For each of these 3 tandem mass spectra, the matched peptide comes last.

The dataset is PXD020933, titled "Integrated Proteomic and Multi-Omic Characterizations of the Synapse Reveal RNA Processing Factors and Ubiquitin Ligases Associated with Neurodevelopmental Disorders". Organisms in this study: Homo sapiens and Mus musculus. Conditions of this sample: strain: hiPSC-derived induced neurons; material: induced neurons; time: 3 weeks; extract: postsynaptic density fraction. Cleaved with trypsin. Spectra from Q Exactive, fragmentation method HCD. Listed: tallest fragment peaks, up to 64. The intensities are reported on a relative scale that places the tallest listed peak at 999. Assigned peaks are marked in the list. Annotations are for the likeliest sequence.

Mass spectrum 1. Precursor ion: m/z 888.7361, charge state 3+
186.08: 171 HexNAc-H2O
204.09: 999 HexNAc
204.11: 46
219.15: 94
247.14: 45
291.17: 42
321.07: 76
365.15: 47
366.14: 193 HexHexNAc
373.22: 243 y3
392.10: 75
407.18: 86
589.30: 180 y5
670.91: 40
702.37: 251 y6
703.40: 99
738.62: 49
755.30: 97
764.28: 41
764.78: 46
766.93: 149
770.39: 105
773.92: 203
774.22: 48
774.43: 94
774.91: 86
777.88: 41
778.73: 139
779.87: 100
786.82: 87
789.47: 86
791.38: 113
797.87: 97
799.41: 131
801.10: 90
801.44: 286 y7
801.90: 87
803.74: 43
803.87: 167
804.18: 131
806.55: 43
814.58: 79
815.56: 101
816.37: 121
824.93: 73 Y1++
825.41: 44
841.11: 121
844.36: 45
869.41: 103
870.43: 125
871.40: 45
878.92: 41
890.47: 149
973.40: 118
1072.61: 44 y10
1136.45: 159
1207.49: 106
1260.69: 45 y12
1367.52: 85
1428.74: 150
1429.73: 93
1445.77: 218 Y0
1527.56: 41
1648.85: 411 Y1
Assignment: AN[Glycan:HexNAc2Hex5]STGTLVITDPTR as its M+2 isotope
Conf.: highly likely
Theoretical neutral mass: 2661.1750 Da
Bond coverage: 6 of 13
Species: Homo sapiens
Neutral mass: 2663.186 Da (M+2 peak)

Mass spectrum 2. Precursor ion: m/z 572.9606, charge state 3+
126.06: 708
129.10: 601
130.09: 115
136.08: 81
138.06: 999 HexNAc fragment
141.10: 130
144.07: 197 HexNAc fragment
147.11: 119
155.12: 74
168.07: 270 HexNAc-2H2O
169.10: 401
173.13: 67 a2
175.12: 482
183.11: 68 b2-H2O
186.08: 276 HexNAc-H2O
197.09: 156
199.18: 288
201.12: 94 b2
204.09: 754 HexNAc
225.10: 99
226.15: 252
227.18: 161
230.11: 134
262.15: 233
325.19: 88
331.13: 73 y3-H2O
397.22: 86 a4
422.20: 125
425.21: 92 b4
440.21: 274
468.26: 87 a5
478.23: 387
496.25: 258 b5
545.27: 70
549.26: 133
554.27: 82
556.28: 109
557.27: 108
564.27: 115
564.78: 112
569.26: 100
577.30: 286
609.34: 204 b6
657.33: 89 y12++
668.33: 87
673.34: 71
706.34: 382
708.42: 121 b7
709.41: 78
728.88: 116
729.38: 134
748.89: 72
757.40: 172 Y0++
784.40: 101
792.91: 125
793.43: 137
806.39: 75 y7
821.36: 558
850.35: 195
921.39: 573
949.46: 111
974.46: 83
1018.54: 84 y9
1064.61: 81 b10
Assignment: VTSHAIVKEVTQSD, carrying O-linked sugar of composition HexNAc1 (+203.079 Da) at an undetermined site
Conf.: highly likely
Neutral mass: 1715.860 Da

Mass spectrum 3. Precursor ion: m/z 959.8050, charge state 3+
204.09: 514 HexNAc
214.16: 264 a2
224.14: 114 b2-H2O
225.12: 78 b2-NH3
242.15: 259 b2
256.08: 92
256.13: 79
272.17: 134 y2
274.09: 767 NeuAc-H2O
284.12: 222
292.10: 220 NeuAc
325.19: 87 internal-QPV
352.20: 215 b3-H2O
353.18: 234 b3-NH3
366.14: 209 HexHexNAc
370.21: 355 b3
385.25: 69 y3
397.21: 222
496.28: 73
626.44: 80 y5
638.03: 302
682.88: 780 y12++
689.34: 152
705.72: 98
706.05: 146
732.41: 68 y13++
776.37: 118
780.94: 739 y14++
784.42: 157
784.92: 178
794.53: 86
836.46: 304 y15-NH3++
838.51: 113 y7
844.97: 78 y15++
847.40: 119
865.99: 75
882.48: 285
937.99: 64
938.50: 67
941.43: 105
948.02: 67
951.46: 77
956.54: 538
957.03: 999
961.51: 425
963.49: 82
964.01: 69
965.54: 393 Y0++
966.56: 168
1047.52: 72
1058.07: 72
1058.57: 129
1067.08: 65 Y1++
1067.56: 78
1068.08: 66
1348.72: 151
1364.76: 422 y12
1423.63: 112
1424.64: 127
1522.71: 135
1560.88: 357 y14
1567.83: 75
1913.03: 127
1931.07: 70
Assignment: QLQPVPAT[Glycan:O-HexNAc1Hex1NeuAc2]QEPDKILPR
Conf.: highly likely
Theoretical neutral mass: 2876.3914 Da
Bond coverage: 8 of 16
Species: Homo sapiens
Neutral mass: 2876.393 Da